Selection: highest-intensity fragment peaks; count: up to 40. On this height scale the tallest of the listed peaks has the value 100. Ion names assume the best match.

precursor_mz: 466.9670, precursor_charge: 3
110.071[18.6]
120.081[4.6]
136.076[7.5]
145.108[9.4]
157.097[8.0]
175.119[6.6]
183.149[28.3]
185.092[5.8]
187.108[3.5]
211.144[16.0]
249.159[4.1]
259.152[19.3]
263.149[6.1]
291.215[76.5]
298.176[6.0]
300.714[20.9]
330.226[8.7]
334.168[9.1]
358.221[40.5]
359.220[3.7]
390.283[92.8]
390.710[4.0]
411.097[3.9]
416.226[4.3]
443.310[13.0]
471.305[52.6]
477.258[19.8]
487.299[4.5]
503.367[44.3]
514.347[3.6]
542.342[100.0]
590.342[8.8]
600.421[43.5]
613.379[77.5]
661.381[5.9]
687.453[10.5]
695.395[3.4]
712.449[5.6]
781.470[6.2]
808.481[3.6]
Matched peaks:
145.108  intact tag
157.097  int(SP-CO)
183.149  int(PL-CO)
185.092  int(SP)
187.108  int(VS)
211.144  int(PL)
259.152  b1
291.215  y1
298.176  int(SPL)
300.714  y4++
330.226  a2
358.221  b2
390.283  y2
443.310  a3
471.305  b3
503.367  y3
514.347  a4
542.342  b4
600.421  y4
613.379  b5
687.453  y5
712.449  b6
781.470  b7-H2O
Best match: (+144.10)-NVLAAVSPLVK(+144.10)
Match confidence: confident, 99%
Mods: an iTRAQ 4-plex tag on the N-terminus and an iTRAQ 4-plex tag on K11
Theoretical neutral mass: 1397.8850 Da
Mass error: -4.1 ppm
Explained intensity: 85%
Bonds covered: 10 of 10
From protein: Calicin (Ccin, Q8CDE2)
Precursor neutral mass: 1397.879 Da
Residues the ladder does not order: none

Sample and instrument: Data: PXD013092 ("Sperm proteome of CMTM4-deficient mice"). Taxonomy: Mus musculus. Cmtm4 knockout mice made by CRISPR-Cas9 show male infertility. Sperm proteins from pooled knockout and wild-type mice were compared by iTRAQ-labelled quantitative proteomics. Sample conditions: material: sperm; itraq mix: Cmtm4 knockout and wild type. The digesting enzyme was trypsin. Instrument of acquisition: Q Exactive.